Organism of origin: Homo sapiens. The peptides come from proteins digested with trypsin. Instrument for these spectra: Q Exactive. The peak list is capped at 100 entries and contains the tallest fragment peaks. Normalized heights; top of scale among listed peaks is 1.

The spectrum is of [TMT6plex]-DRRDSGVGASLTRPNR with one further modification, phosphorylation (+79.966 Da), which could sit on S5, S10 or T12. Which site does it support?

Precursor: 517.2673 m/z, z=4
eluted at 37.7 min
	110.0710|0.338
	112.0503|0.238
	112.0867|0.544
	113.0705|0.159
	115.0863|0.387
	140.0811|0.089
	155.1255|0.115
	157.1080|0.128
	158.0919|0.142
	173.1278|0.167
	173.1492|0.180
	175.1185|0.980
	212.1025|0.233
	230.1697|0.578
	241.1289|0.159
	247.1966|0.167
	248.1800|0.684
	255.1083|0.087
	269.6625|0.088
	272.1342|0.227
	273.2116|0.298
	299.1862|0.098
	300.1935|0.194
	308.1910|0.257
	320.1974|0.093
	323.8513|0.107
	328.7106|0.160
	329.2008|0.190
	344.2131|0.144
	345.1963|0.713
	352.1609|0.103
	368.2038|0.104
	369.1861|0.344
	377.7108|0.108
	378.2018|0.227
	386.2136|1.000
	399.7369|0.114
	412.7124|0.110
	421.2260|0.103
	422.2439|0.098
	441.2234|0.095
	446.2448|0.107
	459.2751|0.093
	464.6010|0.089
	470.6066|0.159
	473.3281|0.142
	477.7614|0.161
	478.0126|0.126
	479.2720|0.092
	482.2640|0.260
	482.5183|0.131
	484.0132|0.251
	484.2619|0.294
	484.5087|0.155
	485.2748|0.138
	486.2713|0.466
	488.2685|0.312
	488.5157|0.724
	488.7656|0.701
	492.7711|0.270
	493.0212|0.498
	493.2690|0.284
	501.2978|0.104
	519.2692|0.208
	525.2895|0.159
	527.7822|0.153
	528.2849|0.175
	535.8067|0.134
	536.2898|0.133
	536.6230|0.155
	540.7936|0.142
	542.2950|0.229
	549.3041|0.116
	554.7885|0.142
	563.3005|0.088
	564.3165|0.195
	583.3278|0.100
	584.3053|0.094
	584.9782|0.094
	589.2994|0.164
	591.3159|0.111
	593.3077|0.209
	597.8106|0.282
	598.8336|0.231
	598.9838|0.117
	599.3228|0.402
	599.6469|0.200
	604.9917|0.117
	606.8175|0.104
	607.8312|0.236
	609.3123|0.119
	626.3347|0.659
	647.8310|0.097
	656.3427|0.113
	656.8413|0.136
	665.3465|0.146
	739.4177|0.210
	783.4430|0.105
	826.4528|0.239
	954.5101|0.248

The site of modification is S5; the peptide is [TMT6plex]-DRRDS[Phospho]GVGASLTRPNR. On the basis of y9(2+) at 486.2713, y10(2+) at 535.8067 and y11(2+) at 564.3165, the site that fits is S5, not S10. It is S5, and not T12, that fits y9(2+) at 486.2713, y10(2+) at 535.8067 and y11(2+) at 564.3165.

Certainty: firm
Annotated peaks: y1 +R = 175.12; y3 +PN = 386.21; y7(2+) = 422.24; y9(2+) +GA = 486.27; y10(2+) +V = 535.81; y11(2+) +G = 564.32; b1 +[TMT6plex]-D = 345.20; b2 +R = 501.30; b3(2+) +R = 329.20; y1-H2O = 157.11; y1-NH3 = 158.09; y2-NH3 = 272.13; y3-H2O = 368.20; y3-NH3 = 369.19; y4-NH3 = 525.29; y5-NH3 = 626.33; y6-NH3 = 739.42; y7-NH3 = 826.45; y9-NH3 = 954.51; y9-NH3(2+) = 477.76; y13-H3PO4(2+) = 656.34; b3-H2O(2+) = 320.20; b4-H2O(2+) = 377.71; b4-NH3(2+) = 378.20; b5-H3PO4(2+) = 421.23; b8-H3PO4(2+) = 527.78; b9-H3PO4(2+) = 563.30; b10-H3PO4(2+) = 606.82; precursor-H3PO4(4+) = 492.77; R-NH3 immonium = 112.09; whole tag = 230.17; precursor-H3PO4(4+) isotope = 493.02; precursor-H3PO4(4+) 2nd isotope = 493.27; b8-H3PO4(2+) isotope = 528.28; y13-H3PO4(2+) isotope = 656.84